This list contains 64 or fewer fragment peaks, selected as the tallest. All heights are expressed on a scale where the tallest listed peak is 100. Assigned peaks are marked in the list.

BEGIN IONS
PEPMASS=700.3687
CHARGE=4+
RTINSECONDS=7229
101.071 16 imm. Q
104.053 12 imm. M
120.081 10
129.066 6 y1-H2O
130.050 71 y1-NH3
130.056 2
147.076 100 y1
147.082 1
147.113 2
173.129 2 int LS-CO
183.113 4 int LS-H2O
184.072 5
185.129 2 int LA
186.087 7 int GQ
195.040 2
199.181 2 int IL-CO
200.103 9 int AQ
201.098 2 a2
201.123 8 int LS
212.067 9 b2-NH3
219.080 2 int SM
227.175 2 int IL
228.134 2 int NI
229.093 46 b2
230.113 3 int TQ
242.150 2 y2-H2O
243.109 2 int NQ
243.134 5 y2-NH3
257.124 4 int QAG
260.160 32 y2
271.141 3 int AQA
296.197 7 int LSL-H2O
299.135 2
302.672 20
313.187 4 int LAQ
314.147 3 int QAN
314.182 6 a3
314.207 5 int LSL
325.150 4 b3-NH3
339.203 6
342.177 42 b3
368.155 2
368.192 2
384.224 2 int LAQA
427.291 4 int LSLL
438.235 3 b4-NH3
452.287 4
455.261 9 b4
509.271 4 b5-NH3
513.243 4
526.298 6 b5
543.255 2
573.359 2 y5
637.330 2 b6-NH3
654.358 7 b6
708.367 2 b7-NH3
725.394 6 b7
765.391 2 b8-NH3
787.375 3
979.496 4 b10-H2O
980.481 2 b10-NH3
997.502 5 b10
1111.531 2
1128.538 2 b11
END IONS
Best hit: NNILAQAGQSMLAQANQSTQGVLSLLQ
Match probability: 0.90
Close rivals: n/a
Monoisotopic mass: 2797.4392 Da; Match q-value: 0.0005; Precursor neutral mass: 2797.446 Da

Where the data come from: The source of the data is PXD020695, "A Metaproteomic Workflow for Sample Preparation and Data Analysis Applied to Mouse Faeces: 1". The sample: organism: mouse gut metagenome; material: faeces. Enzymatic digestion was performed using trypsin. Spectra were acquired by HCD fragmentation; the instrument was Q Exactive HF.